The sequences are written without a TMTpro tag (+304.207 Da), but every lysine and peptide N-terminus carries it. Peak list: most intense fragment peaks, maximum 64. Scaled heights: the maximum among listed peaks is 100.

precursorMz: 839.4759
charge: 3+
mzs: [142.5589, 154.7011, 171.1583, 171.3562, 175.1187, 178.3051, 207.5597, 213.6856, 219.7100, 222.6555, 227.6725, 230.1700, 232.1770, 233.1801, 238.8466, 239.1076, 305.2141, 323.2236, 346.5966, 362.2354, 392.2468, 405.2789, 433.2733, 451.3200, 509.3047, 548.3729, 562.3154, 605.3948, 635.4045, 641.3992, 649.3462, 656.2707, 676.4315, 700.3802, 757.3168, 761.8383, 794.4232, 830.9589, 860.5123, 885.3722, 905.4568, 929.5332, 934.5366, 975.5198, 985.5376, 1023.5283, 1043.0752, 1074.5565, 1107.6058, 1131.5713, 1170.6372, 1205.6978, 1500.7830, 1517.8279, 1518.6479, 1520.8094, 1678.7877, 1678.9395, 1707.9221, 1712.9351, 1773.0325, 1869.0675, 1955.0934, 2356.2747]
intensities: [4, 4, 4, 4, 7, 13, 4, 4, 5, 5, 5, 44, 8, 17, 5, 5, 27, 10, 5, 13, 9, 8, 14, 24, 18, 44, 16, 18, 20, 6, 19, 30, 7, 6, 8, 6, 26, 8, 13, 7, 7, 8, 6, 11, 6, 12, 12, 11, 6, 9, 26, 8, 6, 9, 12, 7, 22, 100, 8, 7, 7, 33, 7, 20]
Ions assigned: 451.3200 = y1 +K, 635.4045 = y3 +PS, 860.5123 = y5 +PQ, 1205.6978 = y8 +PFT, 934.5366 = y15++, 1955.0934 = y16 +S, 433.2733 = b1 +Q, 562.3154 = b2 +E, 649.3462 = b3 +S, 985.5376 = b7, 405.2789 = a1, 305.2141 = intact tag
Sequence: QESPPAAAVRPFTPQPSK
How sure: 80%
Not ruled out: QESPPAAAVRPFTPQSPK, 10%
The order of two neighbouring residues is in doubt.
Measured neutral mass: 2515.406 Da

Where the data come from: Sample organism: Mus musculus. Sample details: strain: C57BL/6J; genotype: wild type; mixed in run: ages 6, 15, 24 and 30 months. Peptides were produced with trypsin as the protease. Instrument | Orbitrap Fusion Lumos.